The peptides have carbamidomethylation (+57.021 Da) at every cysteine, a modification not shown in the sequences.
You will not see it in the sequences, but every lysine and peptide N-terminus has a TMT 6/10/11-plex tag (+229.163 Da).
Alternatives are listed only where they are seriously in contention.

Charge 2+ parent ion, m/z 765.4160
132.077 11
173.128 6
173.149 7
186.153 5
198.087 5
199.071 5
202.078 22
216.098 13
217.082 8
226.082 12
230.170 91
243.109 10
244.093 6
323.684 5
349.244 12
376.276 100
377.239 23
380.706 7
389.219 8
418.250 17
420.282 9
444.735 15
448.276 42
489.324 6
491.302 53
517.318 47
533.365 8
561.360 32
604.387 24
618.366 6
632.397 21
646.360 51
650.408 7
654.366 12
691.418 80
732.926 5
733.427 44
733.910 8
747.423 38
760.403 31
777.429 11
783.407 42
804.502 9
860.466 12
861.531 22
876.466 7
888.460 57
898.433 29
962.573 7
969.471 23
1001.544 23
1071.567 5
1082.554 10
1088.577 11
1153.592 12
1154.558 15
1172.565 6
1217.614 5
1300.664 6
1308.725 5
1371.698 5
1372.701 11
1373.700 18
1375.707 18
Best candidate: FAIAN[+0.9840]EYDK
Estimated confidence: 99%
Theoretical neutral mass: 1528.8179 Da | Bond coverage: 8 of 8 | From protein: Insulinase family protein (EU348_21315, A0A411DTD9) | Order not shown by the fragments: none
Ion assignments: 230.170 tag ion; 349.244 a1; 376.276 y1; 377.239 b1; 420.282 a2; 448.276 b2; 491.302 y2; 533.365 a3; 561.360 b3; 632.397 b4; 654.366 y3; 747.423 b5; 783.407 y4; 876.466 b6; 898.433 y5; 969.471 y6; 1082.554 y7; 1153.592 y8; 1154.558 b8

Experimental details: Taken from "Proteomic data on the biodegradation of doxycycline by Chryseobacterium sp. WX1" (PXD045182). The origin of the sample is Chryseobacterium sp. P567. Recorded for this sample: strain: WX1; material: cells; time: 24 h; medium: doxycycline degradation medium. The peptides come from proteins digested with trypsin. MS/MS on Orbitrap Exploris 480, fragmentation by HCD.